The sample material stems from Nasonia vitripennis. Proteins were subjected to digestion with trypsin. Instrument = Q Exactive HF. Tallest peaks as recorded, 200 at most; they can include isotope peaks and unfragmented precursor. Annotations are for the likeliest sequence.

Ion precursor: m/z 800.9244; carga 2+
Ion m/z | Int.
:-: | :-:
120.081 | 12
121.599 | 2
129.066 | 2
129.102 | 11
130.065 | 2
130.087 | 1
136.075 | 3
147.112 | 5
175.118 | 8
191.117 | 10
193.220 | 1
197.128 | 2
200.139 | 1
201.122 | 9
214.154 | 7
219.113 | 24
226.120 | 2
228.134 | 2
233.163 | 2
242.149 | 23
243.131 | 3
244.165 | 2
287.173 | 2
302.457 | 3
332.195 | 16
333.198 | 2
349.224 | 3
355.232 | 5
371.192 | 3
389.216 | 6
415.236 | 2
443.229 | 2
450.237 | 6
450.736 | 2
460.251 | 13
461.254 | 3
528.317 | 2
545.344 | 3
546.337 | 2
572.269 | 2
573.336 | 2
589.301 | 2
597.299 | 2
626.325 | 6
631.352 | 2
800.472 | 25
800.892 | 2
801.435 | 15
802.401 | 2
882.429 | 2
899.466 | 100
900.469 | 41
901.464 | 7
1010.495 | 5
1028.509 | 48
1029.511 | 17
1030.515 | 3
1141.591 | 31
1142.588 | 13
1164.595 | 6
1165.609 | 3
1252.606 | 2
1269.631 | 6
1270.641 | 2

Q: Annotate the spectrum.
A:
y1 175.118
y5 631.352
y8 899.466
y8^2 450.237
y9 1028.509
y10 1141.591
b2 219.113
b3 332.195
b4 460.251
b5 573.336
y9-H2O 1010.495
y11-H2O^2 626.325
b4-NH3 443.229
a2 191.117
a5 545.344
internal QV-CO 200.139
internal LQ-CO 214.154
internal QV 228.134
internal LQ 242.149
internal IE 243.131
internal LQI 355.232
internal QIE 371.192
internal FLQ 389.216
internal PGNTQV 597.299
F immonium 120.081
b3+i 333.198
y8^2+i 450.736
b4+i 461.254
y8+i 900.469
y9+i 1029.511
y9+2i 1030.515
y10+i 1142.588

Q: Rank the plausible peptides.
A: AFLQIEPGNTQVQR [high, 99%]

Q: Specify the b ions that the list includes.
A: b2, b3, b4 and b5.

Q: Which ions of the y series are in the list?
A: y1, y5, y8, y9 and y10.